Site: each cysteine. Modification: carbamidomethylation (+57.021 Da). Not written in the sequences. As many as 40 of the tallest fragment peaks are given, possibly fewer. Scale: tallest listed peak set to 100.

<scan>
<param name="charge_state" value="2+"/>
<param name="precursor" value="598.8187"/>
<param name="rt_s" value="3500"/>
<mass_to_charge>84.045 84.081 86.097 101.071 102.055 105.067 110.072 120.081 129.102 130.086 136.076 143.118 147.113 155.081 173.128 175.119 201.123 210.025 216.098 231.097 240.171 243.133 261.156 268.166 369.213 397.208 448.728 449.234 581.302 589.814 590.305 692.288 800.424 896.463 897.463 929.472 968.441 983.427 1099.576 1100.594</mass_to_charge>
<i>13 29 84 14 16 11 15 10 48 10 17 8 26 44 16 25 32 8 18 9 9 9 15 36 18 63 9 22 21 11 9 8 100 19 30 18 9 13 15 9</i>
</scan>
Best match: PGLEPSGNIANK
Estimated probability: 99%
Modified residues: none; Precursor mass error: +2.6 ppm; Matched intensity: 64%; From protein: Filamin-A (FLNA, P21333); Position in protein: 389-400; Organism: Homo sapiens; Measured neutral mass: 1195.623 Da; Residues the ladder does not order: P5-A10
Marked peaks: y1 = 147.113, y2 = 261.156, y8 = 800.424, y9 = 929.472, y11 = 1099.576, b2 = 155.081, b3 = 268.166, b4 = 397.208, y1-18 = 129.102, y1-17 = 130.086, a3 = 240.171, a4 = 369.213, p-18^2 = 589.814, p-17^2 = 590.305, int LE = 243.133, Imm-E-18 = 84.045, Imm-K-17 = 84.081, Imm-L/I = 86.097, Imm-E = 102.055

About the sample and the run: organism=Homo sapiens. The sample: material: glioblastoma cell line cells. Fragmentation method: HCD.